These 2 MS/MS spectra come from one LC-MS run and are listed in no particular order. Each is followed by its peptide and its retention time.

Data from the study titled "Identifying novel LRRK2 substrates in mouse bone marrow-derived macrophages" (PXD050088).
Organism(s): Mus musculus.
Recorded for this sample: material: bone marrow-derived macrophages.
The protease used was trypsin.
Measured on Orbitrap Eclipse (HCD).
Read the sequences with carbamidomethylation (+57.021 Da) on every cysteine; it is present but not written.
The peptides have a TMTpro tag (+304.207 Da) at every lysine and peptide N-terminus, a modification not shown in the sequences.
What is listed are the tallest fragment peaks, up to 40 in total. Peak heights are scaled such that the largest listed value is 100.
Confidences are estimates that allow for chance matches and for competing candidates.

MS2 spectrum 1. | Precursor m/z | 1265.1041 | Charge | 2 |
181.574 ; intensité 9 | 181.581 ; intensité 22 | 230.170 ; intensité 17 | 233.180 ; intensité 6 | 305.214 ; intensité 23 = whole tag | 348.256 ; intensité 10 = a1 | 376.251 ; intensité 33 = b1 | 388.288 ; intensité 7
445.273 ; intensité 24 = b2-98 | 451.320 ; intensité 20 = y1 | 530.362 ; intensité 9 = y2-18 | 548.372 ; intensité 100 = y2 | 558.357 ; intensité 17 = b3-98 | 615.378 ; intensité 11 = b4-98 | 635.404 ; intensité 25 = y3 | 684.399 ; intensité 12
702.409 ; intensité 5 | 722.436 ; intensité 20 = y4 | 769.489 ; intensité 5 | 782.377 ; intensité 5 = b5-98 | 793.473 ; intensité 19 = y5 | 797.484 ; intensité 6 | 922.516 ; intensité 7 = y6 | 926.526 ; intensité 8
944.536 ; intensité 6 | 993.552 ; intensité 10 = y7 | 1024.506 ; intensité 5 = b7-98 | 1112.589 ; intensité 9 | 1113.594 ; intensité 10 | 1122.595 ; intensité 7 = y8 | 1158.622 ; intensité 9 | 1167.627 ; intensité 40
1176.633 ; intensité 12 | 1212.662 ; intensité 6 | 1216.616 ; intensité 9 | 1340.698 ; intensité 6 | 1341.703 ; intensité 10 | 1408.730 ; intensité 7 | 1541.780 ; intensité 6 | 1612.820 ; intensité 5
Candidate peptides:
1. AS(+79.97)LGS(+79.97)LEGEVEAEASSPK [99%]
RT: 154.2 min

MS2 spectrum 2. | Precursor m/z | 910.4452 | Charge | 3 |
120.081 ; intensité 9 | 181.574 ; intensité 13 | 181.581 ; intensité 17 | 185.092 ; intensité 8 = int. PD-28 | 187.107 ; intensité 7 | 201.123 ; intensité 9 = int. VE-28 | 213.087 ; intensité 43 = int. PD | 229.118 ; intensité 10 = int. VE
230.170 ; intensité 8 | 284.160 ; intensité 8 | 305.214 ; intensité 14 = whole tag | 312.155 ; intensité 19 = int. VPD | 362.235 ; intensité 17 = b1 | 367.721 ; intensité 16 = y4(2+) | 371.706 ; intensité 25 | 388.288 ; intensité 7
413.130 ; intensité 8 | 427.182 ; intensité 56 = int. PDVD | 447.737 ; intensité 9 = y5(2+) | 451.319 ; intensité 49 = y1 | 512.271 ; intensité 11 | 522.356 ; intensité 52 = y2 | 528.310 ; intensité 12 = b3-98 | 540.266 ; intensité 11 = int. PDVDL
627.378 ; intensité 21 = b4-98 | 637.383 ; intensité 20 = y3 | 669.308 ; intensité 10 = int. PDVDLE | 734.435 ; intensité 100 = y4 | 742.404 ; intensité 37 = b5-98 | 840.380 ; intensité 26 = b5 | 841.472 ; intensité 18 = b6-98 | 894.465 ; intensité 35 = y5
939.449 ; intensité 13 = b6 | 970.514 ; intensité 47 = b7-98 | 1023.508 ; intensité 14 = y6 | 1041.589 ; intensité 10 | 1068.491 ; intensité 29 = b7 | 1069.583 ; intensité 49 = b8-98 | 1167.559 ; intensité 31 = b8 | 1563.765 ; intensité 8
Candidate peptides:
1. GPS(+79.97)VDVEVPDVDLECPDAK [99%]
RT: 125.3 min